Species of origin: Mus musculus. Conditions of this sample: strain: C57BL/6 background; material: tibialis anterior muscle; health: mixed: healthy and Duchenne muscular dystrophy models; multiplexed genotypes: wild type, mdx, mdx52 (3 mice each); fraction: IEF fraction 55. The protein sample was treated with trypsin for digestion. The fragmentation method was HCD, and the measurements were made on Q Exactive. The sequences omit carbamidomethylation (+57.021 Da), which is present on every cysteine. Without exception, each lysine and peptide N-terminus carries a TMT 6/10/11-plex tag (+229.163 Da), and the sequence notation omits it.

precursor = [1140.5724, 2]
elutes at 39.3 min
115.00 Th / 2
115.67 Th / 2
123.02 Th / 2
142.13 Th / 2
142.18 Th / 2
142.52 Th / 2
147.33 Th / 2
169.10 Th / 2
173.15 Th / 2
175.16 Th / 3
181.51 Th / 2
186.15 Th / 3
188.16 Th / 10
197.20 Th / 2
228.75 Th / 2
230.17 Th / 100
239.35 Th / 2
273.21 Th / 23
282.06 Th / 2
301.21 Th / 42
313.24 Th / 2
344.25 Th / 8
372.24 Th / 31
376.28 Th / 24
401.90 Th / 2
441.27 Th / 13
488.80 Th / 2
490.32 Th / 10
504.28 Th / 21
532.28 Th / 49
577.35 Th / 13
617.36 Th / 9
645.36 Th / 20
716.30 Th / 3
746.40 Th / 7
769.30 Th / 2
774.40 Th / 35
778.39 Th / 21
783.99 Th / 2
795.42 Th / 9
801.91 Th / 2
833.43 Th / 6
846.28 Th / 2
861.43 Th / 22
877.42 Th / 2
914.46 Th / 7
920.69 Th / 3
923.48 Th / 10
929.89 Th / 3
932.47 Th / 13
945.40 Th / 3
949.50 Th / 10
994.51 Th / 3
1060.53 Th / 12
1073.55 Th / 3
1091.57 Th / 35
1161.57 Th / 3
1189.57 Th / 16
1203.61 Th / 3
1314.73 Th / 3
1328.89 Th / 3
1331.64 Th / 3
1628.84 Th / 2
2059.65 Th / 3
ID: AACLESAQEPAGAW[Dioxidation]SNK - 0.90
Elemental formula: C91[13C]8H156N24[15N]2O33S
Theoretical neutral mass: 2279.1258 Da
Explained intensity: 84%
Protein match: Vigilin (Hdlbp, Q8VDJ3)
Location: 51-67
Residues the ladder does not order: G12-A13
Peaks accounted for: int PA 169.10, whole tag 230.17, a1+ 273.21, b1+ 301.21, a2+ 344.25, b2+ 372.24, y1+ 376.28, y2+ 490.32, a3+ 504.28, b3+ 532.28, y3+ 577.35, a4+ 617.36, b4+ 645.36, a5+ 746.40, b5+ 774.40, y4-NH3+ 778.39, y4+ 795.42, a6+ 833.43, b6+ 861.43, b7-H2O+ 914.46, y6+ 923.48, b7+ 932.47, y7+ 994.51, b8+ 1060.53, y8-H2O+ 1073.55, y8+ 1091.57, a9+ 1161.57, b9+ 1189.57, y10-NH3+ 1331.64